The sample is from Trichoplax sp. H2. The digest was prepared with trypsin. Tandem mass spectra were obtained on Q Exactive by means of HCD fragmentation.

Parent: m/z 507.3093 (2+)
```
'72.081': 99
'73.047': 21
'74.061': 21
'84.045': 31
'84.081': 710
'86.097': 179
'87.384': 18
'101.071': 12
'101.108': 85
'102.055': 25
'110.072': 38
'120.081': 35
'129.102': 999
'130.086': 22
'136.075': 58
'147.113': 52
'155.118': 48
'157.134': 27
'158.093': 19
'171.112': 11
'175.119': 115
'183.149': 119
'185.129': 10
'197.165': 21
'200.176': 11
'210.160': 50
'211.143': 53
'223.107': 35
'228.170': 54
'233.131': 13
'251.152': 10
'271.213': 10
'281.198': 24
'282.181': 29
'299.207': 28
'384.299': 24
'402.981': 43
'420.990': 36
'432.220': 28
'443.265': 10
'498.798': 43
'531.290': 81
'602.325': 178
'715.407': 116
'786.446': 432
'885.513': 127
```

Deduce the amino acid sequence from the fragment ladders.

The neutral mass is 1012.604 Da for the 2+ precursor at m/z 507.3093.

Beginning at water plus a proton (19.018), read the y ions from the C-terminus:
y1 175.119: +156.101 = R
y3 432.220: +257.101 = maybe A + W, or C(+57.02) + P, or E + Q; order not shown
y4 531.290: +99.070 = V
y5 602.325: +71.035 = A
y6 715.407: +113.082 = L/I
y7 786.446: +71.039 = A
y8 885.513: +99.067 = V
Last y ion to MH+: 128.10 = K

b series (read from the N-terminus; start 1.007, a proton):
b2 228.170: +227.163 = maybe K + V; order not shown
b3 299.207: +71.037 = A

What the steps support is KVALAV<257.101>R; they leave the rest open. Leu and Ile weigh the same, so both are written L.

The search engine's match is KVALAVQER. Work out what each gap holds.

- QE: calculated 257.101, observed 257.101
Total: 1012.603 Da calculated, 1012.604 Da from the precursor.

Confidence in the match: confident
Peak assignments: 84.081 [immonium K-NH3], 786.446 [y7], 86.097 [immonium L/I], 602.325 [y5], 885.513 [y8], 715.407 [y6], 175.119 [y1], 72.081 [immonium V], 101.108 [a1], 531.290 [y4], 228.170 [b2], 211.143 [b2-NH3], 210.160 [b2-H2O], 498.798 [precursor-NH3++], 84.045 [immonium E-H2O], 282.181 [b3-NH3], 432.220 [y3], 299.207 [b3], 157.134 [int AL-CO], 102.055 [immonium E], 281.198 [b3-H2O], 158.093 [y1-NH3], 101.071 [immonium Q], 171.112 [int VA], 200.176 [a2], 185.129 [int AL], 443.265 [y8++], 271.213 [a3]